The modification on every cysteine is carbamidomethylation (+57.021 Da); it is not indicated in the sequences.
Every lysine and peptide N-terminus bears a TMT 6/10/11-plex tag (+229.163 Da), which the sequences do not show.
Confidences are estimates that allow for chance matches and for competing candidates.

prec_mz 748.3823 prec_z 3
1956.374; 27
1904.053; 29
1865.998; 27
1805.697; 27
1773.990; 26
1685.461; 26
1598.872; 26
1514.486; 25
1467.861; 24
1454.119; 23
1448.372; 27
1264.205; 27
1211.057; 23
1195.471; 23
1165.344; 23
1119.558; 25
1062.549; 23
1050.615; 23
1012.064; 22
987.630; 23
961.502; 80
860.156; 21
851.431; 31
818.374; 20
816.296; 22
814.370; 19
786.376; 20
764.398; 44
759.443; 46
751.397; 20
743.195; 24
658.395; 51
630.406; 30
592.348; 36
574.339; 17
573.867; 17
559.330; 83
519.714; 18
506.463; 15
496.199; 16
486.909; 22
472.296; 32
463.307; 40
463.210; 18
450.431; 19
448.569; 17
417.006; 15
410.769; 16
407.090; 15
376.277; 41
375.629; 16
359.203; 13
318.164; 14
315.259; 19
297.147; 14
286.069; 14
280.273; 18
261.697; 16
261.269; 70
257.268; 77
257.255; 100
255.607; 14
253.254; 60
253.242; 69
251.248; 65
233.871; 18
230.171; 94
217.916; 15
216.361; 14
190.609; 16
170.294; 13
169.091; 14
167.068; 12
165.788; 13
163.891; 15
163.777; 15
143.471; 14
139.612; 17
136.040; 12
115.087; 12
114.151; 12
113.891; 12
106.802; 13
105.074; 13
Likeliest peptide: LESVTSDTGTATSGDESK
P(correct): 99%
Mods: only the fixed ones
Formula: C86[13C]8H157N21[15N]2O39
Calculated mass: 2242.1218 Da
Mass error: +1.5 ppm
Intensity explained: 29%
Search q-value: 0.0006
Protein's organism: Mytilus galloprovincialis
Order not shown by the fragments: L1-E2, S6-D7, G9-T12, G14-D15
Explained peaks: 376.28: y1, 463.31: y2, 592.35: y3, 764.40: y5, 851.43: y6, 472.30: b2, 559.33: b3, 658.40: b4, 759.44: b5, 961.50: b7, 1062.55: b8, 574.34: y3-H2O, 315.26: a1, 630.41: a4, 230.17: intact tag

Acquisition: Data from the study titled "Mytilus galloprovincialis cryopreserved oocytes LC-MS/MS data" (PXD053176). The sample under study is from Mytilus galloprovincialis. Experimental condition: material: oocytes; multiplexed conditions: seawater control, DMSO 1.5 M, ethylene glycol 1.5 M, each cryoprotectant with flash freezing or monitored slow freezing; fraction: 2. Digestion of the proteins employed trypsin. The instrument was LTQ Orbitrap Elite.